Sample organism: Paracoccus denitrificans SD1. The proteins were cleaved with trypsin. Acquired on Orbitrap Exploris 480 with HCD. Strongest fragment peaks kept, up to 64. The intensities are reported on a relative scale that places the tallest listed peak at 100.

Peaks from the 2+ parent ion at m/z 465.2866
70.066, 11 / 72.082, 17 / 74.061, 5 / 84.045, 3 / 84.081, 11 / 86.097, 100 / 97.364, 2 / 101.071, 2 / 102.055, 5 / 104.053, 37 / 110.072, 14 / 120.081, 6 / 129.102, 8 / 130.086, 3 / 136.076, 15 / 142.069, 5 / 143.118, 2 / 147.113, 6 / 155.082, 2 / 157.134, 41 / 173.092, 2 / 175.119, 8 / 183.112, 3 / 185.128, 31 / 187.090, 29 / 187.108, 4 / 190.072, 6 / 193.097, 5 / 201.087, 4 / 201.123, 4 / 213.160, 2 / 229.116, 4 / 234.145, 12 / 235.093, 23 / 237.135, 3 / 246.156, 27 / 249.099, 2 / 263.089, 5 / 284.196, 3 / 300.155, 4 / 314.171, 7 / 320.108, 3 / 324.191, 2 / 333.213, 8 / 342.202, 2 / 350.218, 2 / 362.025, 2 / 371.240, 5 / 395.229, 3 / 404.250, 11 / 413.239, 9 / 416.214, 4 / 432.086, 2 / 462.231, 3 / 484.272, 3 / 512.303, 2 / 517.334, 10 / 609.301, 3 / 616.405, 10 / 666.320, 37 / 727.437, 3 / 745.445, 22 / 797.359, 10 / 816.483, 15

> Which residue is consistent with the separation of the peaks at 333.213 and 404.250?
The distance between the peaks is 71.037, which fits the residue mass of alanine (A), 71.037.

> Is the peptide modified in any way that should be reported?
No, none to report.

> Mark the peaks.
mz,ion
72.082,Imm-V
84.045,Imm-E-H2O
84.081,Imm-K-NH3
86.097,Imm-L/I
102.055,Imm-E
129.102,y1-H2O
130.086,y1-NH3
147.113,y1
157.134,a2
173.092,internal AE-CO
185.128,b2
187.108,internal VS
201.087,internal AE
201.123,internal EV-CO
213.160,internal VI
229.116,internal EV
234.145,y2
284.196,internal VIA
300.155,internal AEV
314.171,b3
324.191,internal EVI-H2O
333.213,y3
342.202,internal EVI
395.229,b4-H2O
404.250,y4
413.239,b4
517.334,y5
616.405,y6
727.437,y7-H2O
745.445,y7
816.483,y8

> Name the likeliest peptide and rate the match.
LAEVIAVSK (prob. 99%)
Apparently also in the isolation window: MMGFTDAR (2+), giving y1 175.119, y2 246.156, b2 263.089, b3 320.108, y4 462.231, y5 609.301, y6 666.320, y7 797.359